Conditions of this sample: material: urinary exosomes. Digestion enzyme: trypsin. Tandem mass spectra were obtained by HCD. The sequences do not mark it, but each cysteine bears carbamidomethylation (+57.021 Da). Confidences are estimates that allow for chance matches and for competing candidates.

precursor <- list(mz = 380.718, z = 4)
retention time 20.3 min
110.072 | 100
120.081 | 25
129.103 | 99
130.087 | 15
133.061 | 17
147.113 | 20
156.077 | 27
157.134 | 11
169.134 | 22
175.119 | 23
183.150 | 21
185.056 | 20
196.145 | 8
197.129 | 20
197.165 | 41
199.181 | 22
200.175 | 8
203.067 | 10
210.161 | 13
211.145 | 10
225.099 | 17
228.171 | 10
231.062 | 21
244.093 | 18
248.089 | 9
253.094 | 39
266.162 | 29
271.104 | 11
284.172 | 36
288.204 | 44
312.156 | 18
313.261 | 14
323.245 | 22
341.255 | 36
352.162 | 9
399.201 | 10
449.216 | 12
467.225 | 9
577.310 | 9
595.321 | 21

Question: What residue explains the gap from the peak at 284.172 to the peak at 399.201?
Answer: Here the gap is 115.029, a match for aspartate (D) with its residue mass of 115.027.

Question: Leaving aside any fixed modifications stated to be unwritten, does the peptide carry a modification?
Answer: None.

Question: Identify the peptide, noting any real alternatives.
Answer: KVIIDDQLPVDHK (99%)

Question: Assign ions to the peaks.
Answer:
ion	m/z
H immonium	110.07
y1-H2O+	129.10
y2+	284.17
b3+	341.26
y2-H2O+	266.16
b3-H2O+	323.25
y5+	595.32
y1+	147.11
PVD internal	312.16
y1-NH3+	130.09
a3+	313.26
b2-H2O+	210.16
PVDH internal	449.22
b2+	228.17
b2-NH3+	211.15
y3+	399.20
VDH internal	352.16
y5-H2O+	577.31
a2+	200.18

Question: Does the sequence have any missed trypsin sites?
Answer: Count: 1. Location: after K1.

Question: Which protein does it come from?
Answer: Calpain-7 (CAPN7, Q9Y6W3), residues 344 to 356.

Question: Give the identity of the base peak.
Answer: The signal at m/z 110.072 corresponds to H immonium, namely the immonium ion of histidine.